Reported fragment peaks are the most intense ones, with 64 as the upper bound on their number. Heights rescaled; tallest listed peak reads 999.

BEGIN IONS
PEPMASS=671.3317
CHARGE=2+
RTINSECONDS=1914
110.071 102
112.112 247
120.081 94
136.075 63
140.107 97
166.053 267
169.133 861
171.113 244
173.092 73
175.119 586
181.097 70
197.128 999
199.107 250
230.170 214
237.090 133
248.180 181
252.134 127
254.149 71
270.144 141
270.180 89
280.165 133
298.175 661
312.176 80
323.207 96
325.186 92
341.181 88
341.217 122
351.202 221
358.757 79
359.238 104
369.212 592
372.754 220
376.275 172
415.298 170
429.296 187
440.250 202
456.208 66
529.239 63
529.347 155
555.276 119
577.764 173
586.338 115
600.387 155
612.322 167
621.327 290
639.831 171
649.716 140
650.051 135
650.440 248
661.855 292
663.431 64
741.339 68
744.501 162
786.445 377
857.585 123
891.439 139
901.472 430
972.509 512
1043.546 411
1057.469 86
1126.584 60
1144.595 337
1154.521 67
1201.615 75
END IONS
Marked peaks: nothing assigned
Possible sequences: unassigned

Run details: Derived from Oceanidesulfovibrio marinus. Sample details: run type: fraction series; strain: CS1; material: cells. Protease for the digest: trypsin. Fragment spectra were generated by HCD and measured on Q Exactive Plus.